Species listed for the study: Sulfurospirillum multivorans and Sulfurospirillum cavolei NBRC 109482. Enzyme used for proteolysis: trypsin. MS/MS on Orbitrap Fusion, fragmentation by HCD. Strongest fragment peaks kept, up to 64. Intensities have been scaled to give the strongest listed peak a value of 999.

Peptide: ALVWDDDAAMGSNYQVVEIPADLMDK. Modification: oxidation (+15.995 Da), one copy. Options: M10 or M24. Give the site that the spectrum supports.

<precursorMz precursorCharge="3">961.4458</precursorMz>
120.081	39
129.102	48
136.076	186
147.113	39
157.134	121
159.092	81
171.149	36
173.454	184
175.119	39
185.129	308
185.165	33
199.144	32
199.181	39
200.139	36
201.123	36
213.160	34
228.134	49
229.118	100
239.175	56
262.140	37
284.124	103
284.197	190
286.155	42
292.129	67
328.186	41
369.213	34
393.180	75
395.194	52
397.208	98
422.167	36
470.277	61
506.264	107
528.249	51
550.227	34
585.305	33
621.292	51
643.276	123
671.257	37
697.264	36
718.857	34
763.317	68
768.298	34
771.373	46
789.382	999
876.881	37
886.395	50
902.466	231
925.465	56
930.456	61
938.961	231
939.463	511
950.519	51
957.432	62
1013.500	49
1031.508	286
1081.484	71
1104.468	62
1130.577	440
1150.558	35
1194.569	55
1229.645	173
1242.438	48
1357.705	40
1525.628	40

What is seen for y7 at 789.382, y9 at 1031.508 and y10 at 1130.577 fits M10 and does not fit M24. Site assignment: M10 (ALVWDDDAAM(+15.99)GSNYQVVEIPADLMDK).

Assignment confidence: confident
Annotation: 129.102 = y1-H2O, 136.076 = immonium Y, 147.113 = y1, 157.134 = a2, 159.092 = immonium W, 171.149 = int. VV-CO, 185.129 = b2, 185.165 = int. LV-CO, 199.144 = int. VV, 200.139 = int. QV-CO, 201.123 = int. VE-CO, 213.160 = int. LV, 228.134 = int. QV, 229.118 = int. VE, 262.140 = y2, 284.124 = int. PAD, 284.197 = b3, 286.155 = int. VW, 292.129 = int. YQ, 328.186 = int. VVE, 393.180 = y3, 395.194 = y7++, 397.208 = int. IPAD, 422.167 = int. GSNY, 470.277 = b4, 506.264 = y4, 528.249 = int. PADLM, 585.305 = b5, 621.292 = y5, 643.276 = int. PADLMD, 771.373 = y7-H2O, 789.382 = y7, 886.395 = b8, 902.466 = y8, 957.432 = b9, 1013.500 = y9-H2O, 1031.508 = y9, 1104.468 = b10, 1130.577 = y10, 1229.645 = y11, 1357.705 = y12, 1525.628 = b14